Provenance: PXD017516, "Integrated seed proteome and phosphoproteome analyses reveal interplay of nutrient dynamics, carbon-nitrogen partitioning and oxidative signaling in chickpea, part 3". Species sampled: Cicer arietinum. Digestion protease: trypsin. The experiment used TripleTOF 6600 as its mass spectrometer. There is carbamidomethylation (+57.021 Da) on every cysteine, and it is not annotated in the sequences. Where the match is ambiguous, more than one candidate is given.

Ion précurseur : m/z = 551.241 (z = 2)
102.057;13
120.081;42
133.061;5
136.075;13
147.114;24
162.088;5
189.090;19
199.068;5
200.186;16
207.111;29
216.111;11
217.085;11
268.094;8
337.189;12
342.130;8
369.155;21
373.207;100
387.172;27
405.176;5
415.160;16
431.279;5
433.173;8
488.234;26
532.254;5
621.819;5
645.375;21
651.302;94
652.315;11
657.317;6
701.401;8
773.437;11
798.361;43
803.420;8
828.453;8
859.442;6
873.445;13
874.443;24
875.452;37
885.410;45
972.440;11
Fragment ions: 102.057 a1+ | 120.081 Imm-F | 136.075 Imm-Y | 147.114 y1+ | 189.090 a2+ | 199.068 b2-H2O+ | 217.085 b2+ | 342.130 internal-DPE | 373.207 y3+ | 433.173 b4-H2O+ | 488.234 y4+ | 651.302 y5+ | 798.361 y6+ | 885.410 y7+ | 972.440 y8+
Proposed peptide: ESSFYDPEK
Reliability: firm
Modified residues: none; Theoretical neutral mass: 1100.4662 Da; Share of listed intensity explained: 59%; Bond coverage: 7 of 8; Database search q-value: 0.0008; Species: Cicer arietinum; Observed mass: 1100.467 Da; Order not shown by the fragments: P7-E8